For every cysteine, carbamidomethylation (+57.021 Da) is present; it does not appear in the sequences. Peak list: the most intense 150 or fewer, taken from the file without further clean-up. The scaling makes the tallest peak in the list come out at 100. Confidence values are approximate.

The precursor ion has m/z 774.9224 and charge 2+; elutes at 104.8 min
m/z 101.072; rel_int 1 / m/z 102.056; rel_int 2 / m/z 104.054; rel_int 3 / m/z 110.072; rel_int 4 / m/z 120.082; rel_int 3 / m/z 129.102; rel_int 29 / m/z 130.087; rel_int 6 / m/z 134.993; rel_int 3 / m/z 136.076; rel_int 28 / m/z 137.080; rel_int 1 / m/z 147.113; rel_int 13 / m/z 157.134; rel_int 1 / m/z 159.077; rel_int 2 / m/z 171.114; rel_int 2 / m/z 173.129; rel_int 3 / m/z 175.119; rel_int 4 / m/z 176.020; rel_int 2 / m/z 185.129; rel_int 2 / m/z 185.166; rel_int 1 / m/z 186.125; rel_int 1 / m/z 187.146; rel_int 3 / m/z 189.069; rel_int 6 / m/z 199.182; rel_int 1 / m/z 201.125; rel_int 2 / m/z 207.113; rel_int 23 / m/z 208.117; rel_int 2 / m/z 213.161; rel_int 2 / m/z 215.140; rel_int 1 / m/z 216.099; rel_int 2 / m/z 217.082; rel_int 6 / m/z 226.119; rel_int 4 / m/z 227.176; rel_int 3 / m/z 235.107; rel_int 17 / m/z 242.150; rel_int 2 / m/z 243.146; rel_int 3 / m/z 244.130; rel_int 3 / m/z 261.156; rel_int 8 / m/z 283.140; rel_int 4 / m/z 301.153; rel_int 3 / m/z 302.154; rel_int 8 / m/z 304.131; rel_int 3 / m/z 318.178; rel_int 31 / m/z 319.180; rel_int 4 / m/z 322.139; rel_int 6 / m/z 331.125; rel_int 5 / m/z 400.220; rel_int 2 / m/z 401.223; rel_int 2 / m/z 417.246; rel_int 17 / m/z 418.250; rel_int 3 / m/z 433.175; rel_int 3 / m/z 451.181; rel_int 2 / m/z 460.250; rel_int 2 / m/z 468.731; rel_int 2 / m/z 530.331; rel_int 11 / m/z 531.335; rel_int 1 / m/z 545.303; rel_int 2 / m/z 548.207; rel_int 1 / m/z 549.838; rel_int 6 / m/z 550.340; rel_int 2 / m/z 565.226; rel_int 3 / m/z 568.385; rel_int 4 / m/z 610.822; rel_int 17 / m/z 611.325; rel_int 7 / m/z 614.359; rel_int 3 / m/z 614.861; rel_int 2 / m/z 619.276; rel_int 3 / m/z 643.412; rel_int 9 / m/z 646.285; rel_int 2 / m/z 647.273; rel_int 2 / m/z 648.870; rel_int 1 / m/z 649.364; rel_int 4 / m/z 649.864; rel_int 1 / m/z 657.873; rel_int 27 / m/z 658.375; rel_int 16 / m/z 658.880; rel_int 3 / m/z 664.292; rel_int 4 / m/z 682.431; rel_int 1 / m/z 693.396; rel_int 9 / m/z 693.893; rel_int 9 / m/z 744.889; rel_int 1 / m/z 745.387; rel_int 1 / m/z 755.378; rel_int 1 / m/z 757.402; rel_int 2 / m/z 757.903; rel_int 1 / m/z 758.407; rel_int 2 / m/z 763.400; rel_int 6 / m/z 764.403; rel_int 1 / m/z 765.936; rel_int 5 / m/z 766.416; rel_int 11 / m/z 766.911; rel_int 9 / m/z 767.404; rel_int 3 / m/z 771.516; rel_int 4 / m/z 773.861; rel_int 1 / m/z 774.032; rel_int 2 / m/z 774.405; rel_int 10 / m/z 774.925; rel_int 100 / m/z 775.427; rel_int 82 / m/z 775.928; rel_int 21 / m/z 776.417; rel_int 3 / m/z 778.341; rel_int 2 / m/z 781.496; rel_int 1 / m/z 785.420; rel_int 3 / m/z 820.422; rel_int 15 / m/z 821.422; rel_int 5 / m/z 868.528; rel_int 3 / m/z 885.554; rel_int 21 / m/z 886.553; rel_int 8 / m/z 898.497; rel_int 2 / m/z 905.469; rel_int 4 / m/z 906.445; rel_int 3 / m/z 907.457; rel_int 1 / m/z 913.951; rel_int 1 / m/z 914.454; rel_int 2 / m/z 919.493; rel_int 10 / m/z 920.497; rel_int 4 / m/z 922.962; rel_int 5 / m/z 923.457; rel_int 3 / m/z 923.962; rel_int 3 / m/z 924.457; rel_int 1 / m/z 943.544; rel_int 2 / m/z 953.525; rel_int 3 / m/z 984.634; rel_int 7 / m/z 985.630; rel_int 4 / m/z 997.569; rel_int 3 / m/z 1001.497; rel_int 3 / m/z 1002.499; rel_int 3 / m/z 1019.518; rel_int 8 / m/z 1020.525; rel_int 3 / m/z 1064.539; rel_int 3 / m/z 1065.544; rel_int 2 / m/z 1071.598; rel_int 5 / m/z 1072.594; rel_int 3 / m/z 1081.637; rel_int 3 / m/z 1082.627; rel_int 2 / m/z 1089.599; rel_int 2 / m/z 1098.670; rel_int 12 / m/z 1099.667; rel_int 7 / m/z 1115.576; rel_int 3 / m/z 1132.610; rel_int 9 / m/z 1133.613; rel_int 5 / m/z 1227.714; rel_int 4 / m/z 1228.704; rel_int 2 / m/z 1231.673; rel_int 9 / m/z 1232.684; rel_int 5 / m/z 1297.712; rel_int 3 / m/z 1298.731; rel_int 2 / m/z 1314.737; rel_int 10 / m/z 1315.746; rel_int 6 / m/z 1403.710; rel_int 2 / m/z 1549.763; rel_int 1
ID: YASENVNKLLVGNK (very high, 99%)
PTMs: none; Calculated monoisotopic mass: 1547.8308 Da; Backbone bonds with an ion: 13 of 13; Order not shown by the fragments: none
Identified fragments:
imm E: 102.06
y(1)-H2O: 129.10
y(1)-NH3: 130.09
imm Y: 136.08
imm Y M+1: 137.08
y(1): 147.11
int. AS: 159.08
int. LV-CO: 185.17
int. LL-CO: 199.18
a(2): 207.11
a(2) M+1: 208.12
int. LV: 213.16
int. SE: 217.08
int. LL: 227.18
b(2): 235.11
y(2)-H2O: 243.15
y(2)-NH3: 244.13
y(2): 261.16
y(3)-NH3: 301.15
b(3)-H2O: 304.13
y(3): 318.18
y(3) M+1: 319.18
b(3): 322.14
int. SEN: 331.13
y(4)-NH3: 400.22
y(4): 417.25
y(4) M+1: 418.25
b(4)-H2O: 433.18
b(4): 451.18
y(5): 530.33
y(5) M+1: 531.34
b(5)-NH3: 548.21
y(10)++: 549.84
y(10)++ M+1: 550.34
b(5): 565.23
y(11)++: 614.36
y(11)++ M+1: 614.86
y(6): 643.41
b(6)-H2O: 646.29
b(6)-NH3: 647.27
y(12)-H2O++: 648.87
y(12)-NH3++: 649.36
y(12)-NH3++ M+1: 649.86
y(12)++: 657.87
y(12)++ M+1: 658.38
y(12)++ M+2: 658.88
b(6): 664.29
y(13)++: 693.40
y(13)++ M+1: 693.89
parent-NH3++: 766.42
parent-NH3++ M+1: 766.91
y(7): 771.52
parent++: 774.93
parent++ M+1: 775.43
parent++ M+2: 775.93
b(7): 778.34
y(8)-NH3: 868.53
y(8): 885.55
y(8) M+1: 886.55
b(8): 906.45
y(9): 984.63
y(9) M+1: 985.63
b(9)-H2O: 1001.50
b(9)-NH3: 1002.50
b(9): 1019.52
b(9) M+1: 1020.53
y(10)-NH3: 1081.64
y(10): 1098.67
y(10) M+1: 1099.67
b(10)-NH3: 1115.58
b(10): 1132.61
b(10) M+1: 1133.61
y(11): 1227.71
b(11): 1231.67
b(11) M+1: 1232.68
y(12)-NH3: 1297.71
y(12): 1314.74
y(12) M+1: 1315.75

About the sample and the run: Biological source: Homo sapiens. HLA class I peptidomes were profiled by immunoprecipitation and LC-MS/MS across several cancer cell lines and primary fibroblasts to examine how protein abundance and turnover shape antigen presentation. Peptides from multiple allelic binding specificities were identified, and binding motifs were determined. Sample details: strain: HCC1937; material: cells; extract: HLA class I bound peptides (immunoprecipitation); method: Q Exactive. Fragmentation by HCD.